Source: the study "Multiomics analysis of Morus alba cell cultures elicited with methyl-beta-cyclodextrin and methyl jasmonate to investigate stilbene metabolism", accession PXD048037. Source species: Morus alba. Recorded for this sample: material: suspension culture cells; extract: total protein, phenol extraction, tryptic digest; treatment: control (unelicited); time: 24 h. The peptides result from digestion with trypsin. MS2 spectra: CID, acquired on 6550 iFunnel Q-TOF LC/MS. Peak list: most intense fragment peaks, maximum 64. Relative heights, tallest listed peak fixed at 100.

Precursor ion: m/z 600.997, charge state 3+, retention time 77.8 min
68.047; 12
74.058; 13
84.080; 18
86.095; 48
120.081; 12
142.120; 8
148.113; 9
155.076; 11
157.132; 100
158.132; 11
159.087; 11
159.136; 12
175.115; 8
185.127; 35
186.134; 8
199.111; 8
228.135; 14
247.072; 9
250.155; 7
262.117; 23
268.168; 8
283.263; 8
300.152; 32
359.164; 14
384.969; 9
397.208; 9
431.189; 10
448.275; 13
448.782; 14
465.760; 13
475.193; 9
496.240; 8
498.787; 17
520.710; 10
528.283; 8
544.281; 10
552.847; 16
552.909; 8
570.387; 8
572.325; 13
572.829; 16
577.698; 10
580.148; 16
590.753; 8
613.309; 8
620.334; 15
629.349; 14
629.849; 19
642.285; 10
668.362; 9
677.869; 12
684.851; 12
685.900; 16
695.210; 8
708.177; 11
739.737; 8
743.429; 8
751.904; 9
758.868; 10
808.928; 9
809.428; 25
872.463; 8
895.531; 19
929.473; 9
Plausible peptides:
1) ALDMLNFTPLN[+0.9840]GKPIR | likely, 65%
Precursor neutral mass: 1799.969 Da
Peak identities:
* 175.115 = y1+
* 895.531 = y8+
* 448.275 = y8++
* 498.787 = y9++
* 572.325 = y10++
* 629.349 = y11++
* 685.900 = y12++
* 808.928 = y14++
* 185.127 = b2+
* 300.152 = b3+
* 431.189 = b4+
* 544.281 = b5+
* 668.362 = y6-NH3+
* 620.334 = y11-H2O++
* 157.132 = a2+
* 228.135 = int. LN
* 247.072 = int. DM
* 262.117 = int. NF
* 74.058 = immonium T
* 84.080 = immonium K-NH3
* 86.095 = immonium L/I
* 120.081 = immonium F
* 572.829 = y10++ 13C
* 629.849 = y11++ 13C